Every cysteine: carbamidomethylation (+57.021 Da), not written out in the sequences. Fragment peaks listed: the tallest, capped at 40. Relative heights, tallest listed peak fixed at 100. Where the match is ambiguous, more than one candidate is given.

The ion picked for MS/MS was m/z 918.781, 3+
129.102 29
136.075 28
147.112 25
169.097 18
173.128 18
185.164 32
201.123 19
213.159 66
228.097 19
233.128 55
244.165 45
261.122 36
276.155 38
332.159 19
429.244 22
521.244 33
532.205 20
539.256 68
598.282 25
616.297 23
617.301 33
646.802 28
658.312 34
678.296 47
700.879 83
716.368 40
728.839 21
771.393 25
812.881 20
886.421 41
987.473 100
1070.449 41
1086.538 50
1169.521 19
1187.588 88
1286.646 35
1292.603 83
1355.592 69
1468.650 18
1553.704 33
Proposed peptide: HTGGSVPM(ox)ATDVEGIVTVTDINDNAPK, probability 0.99
Chemical formula: C115H188N32O44S
Monoisotopic mass: 2753.3178 Da
Intensity explained: 65%
Cleavages seen: 14 of 26
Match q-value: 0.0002
Protein: Protocadherin-like protein (LOC116305383, A0A6P8IZC5)
Location: 1062-1088
Fragment assignments: 147.112 y1 | 244.165 y2 | 429.244 y4 | 658.312 y6 | 771.393 y7 | 886.421 y8 | 987.473 y9 | 1086.538 y10 | 1187.588 y11 | 1286.646 y12 | 539.256 b6 | 1070.449 b11 | 1169.521 b12 | 1355.592 b14 | 678.296 b14^2 | 1468.650 b15 | 129.102 y1-18 | 521.244 b6-18 | 261.122 b6-18^2 | 169.097 internal AP | 173.128 internal VT-28 | 185.164 internal IV-28 | 201.123 internal VT | 213.159 internal IV | 532.205 internal PM(ox)ATD

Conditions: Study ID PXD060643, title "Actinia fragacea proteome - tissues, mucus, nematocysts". Organism of origin: Actinia fragacea. Sample details: extract: SDT buffer protein extract, trypsin digest. Cleavage enzyme: trypsin. Instrument used: Q Exactive HF.